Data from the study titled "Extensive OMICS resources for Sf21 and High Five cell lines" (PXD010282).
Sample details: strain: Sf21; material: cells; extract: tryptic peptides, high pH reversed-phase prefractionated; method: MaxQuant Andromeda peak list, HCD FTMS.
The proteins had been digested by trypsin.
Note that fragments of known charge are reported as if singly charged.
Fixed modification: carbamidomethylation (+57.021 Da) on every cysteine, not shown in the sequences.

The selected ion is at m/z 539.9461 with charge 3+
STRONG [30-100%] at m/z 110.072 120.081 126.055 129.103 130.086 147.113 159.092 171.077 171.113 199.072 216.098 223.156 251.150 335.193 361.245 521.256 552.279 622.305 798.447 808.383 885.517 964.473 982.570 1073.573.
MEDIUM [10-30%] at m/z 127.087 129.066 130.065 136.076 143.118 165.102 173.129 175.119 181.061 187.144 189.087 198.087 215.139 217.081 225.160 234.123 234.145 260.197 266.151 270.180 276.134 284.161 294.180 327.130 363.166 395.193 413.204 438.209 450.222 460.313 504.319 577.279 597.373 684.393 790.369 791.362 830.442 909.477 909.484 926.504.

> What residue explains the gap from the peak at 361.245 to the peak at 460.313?
The spacing of 99.068 matches valine (V), whose residue mass is 99.068.

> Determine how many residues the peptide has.
14 amino acid residues.

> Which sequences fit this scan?
  ESITNFQNSHVTLK: confident

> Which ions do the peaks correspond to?
immonium H = 110.072, immonium F = 120.081, y1-H2O = 129.103, y1-NH3 = 130.086, y1 = 147.113, a2 = 189.087, b2-H2O = 199.072, b2 = 217.081, y2 = 260.197, y3 = 361.245, int. TNF = 363.166, b4-H2O = 413.204, int. NSHV = 438.209, y4 = 460.313, y5 = 597.373, y7 = 798.447, y8-NH3 = 909.477, y8 = 926.504, y9 = 1073.573